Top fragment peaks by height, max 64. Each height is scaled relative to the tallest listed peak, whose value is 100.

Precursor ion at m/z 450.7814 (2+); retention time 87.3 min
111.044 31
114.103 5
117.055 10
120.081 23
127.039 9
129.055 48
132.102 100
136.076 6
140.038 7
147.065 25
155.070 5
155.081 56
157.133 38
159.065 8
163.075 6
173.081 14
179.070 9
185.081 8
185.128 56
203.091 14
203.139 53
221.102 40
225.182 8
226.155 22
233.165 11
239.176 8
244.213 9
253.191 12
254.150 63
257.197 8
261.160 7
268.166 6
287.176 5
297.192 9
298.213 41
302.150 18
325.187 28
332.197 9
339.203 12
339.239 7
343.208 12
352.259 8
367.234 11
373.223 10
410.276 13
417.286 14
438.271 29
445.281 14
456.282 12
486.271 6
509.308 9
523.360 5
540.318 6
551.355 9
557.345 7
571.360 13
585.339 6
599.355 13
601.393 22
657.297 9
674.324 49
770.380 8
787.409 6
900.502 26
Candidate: LALFPGVAL
Estimated confidence: very strong
Molecular formula: C45H73N9O10
Source protein: Protein disulfide-isomerase A3 (PDIA3, P30101)
Protein positions: 6-14
Species: Homo sapiens
Matched peaks: 120.081 [imm. F]; 132.102 [y1]; 157.133 [a2]; 185.128 [b2]; 203.139 [y2]; 254.150 [int. PGV]; 298.213 [b3]; 302.150 [int. FPG]; 325.187 [int. PGVA]; 332.197 [int. ALF]; 417.286 [a4]; 445.281 [b4]; 456.282 [y5]; 571.360 [a6]; 599.355 [b6]

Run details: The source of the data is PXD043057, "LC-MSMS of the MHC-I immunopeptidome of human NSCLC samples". The biological material was derived from Homo sapiens. Sample conditions: material: lung tumor tissue; clinical group: non-small cell lung carcinoma; extract: MHC class I immunoprecipitation (W6/32), eluted peptides. Protease digestion: not performed. The measurements were made on orbitrap.